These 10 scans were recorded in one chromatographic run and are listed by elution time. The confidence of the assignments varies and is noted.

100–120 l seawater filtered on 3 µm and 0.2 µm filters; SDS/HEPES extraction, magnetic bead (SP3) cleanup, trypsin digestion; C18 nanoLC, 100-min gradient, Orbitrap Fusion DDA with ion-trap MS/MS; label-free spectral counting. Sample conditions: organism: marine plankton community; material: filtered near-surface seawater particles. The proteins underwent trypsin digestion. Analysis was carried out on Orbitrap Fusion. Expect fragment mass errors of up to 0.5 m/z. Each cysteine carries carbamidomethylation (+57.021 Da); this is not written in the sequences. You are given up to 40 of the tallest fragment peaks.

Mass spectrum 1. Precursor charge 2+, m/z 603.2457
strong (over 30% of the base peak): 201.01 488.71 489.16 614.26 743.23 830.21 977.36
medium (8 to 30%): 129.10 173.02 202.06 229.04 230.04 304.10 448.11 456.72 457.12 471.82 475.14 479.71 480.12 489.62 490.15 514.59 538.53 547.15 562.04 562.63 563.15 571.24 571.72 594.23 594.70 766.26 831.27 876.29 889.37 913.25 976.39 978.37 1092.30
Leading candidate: LDM[Oxidation]SEYM[Oxidation]ER
Certainty: 90%
Chemical formula: C48H76N12O20S2; Calculated monoisotopic mass: 1204.4740 Da; Bonds covered: 6 of 8; Observed mass: 1204.477 Da; Order taken from the database: Y6-M7, E8-R9
Labelled peaks: 304.10 is y2, 614.26 is y4, 743.23 is y5, 830.21 is y6, 977.36 is y7, 489.16 is y7 2+, 1092.30 is y8, 547.15 is y8 2+, 229.04 is b2, 201.01 is a2, 594.23 is prec-H2O 2+, 831.27 is y6 isotope, 978.37 is y7 isotope

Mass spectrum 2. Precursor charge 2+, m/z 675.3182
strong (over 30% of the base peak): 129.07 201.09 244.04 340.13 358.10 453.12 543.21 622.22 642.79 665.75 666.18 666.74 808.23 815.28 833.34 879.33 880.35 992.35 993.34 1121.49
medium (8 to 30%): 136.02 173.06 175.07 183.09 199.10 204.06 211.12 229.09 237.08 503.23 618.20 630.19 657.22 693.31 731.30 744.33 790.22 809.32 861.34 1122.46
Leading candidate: EVELADAEAM[Oxidation]QK
Certainty: 98%
Chemical formula: C55H92N14O23S; Calculated monoisotopic mass: 1348.6180 Da; Bonds covered: 6 of 11; Observed mass: 1348.622 Da; Order taken from the database: E1-V2, E8-K12
Labelled peaks: 622.22 is y5, 693.31 is y6, 808.23 is y7, 879.33 is y8, 992.35 is y9, 1121.49 is y10, 229.09 is b2, 358.10 is b3, 657.22 is b6, 129.07 is y1-H2O, 790.22 is y7-H2O, 861.34 is y8-H2O, 211.12 is b2-H2O, 340.13 is b3-H2O, 453.12 is b4-H2O, 201.09 is a2, 666.18 is prec-H2O 2+, 809.32 is y7 isotope, 880.35 is y8 isotope, 1122.46 is y10 isotope

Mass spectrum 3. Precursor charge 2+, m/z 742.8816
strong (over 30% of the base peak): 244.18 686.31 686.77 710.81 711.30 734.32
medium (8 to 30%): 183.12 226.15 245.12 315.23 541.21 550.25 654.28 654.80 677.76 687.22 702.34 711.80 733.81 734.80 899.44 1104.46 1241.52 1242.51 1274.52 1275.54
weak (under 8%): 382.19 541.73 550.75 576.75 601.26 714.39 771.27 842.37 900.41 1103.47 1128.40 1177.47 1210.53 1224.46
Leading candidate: KDCVAKSYFAAPK
Certainty: 60%
Observed mass: 1483.749 Da
Labelled peaks: 244.18 is y2, 315.23 is y3, 702.34 is b6, 550.25 is b9 2+, 771.27 is b7-H2O, 576.75 is b10-H2O 2+, 226.15 is b2-H2O or y2-H2O, 541.21 is y10 2+ or b9-H2O 2+, 1241.52 is b11 or y11, 734.32 is prec-H2O 2+

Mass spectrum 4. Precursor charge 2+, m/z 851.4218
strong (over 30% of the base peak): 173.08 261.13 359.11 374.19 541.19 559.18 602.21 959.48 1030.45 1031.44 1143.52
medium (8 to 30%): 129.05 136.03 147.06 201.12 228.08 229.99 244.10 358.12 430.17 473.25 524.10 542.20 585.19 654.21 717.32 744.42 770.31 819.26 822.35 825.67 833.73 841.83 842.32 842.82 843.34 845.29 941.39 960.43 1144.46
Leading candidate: unassigned
Observed mass: 1700.829 Da

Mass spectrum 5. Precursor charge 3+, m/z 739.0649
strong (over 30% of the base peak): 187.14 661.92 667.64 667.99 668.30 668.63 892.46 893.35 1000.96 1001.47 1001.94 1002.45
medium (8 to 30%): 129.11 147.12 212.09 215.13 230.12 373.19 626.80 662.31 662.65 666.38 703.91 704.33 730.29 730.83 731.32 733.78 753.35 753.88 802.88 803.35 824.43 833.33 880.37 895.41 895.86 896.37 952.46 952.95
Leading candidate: TLPNGQVVGEVTKPETINYR
Certainty: 90%
Chemical formula: C97H159N27O32; Calculated monoisotopic mass: 2214.1644 Da; Bonds covered: 8 of 19; Observed mass: 2214.173 Da; Order taken from the database: T1-L2, G5-Q6, G9-K13, P14-E15, T16-R20
Labelled peaks: 666.38 is y5, 892.46 is y7, 704.33 is y12 2+, 753.35 is y13 2+, 803.35 is y14 2+, 895.41 is y16 2+, 952.46 is y17 2+, 1001.47 is y18 2+, 667.99 is y18 3+, 215.13 is b2, 662.31 is b13 2+, 187.14 is a2, 893.35 is y7 isotope

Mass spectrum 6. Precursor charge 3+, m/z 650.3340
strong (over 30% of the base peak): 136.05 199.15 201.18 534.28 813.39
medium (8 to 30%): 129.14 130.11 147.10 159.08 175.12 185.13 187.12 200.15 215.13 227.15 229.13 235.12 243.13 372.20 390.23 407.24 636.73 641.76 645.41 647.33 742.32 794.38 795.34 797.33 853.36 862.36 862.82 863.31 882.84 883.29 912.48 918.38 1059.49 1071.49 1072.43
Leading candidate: no confident match
Observed mass: 1947.980 Da

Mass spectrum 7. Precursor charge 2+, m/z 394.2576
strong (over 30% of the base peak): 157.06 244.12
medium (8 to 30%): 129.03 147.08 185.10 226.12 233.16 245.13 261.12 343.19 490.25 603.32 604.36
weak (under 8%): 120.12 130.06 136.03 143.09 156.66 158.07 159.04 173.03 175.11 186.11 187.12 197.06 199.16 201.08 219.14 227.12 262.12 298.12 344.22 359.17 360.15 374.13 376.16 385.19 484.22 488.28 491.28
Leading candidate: AILFVPK
Certainty: 75%
Other contenders: ALLFVPK (20%)
These differ only by I and L, which have the same mass.
Observed mass: 786.501 Da
Labelled peaks, assuming the first: 147.08 is y1, 244.12 is y2, 343.19 is y3, 490.25 is y4, 603.32 is y5, 185.10 is b2, 298.12 is b3, 129.03 is y1-H2O, 226.12 is y2-H2O, 157.06 is a2, 385.19 is prec-H2O 2+, 120.12 is F immonium, 491.28 is y4 isotope, 604.36 is y5 isotope

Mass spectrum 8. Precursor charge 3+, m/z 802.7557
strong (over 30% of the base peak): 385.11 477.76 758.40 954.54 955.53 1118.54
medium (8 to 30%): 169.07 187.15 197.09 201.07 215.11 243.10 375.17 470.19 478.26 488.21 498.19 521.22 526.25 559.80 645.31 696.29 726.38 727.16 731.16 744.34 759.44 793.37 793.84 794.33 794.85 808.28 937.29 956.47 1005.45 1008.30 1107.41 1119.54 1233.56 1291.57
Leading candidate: none found
Observed mass: 2405.245 Da

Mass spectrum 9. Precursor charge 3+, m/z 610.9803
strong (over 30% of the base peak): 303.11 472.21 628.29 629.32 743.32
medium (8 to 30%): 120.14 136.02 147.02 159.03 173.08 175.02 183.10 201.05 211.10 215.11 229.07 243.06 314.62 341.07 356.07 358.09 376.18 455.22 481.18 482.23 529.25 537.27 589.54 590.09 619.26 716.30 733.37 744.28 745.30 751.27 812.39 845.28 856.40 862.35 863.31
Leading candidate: no confident match
Observed mass: 1829.919 Da

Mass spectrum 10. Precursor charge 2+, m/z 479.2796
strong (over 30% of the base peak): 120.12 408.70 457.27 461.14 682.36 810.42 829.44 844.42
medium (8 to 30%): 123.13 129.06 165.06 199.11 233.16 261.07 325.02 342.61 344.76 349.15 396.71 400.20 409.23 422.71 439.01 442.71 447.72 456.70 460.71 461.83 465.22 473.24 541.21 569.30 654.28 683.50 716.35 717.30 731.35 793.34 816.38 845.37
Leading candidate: no peptide assigned
Observed mass: 956.545 Da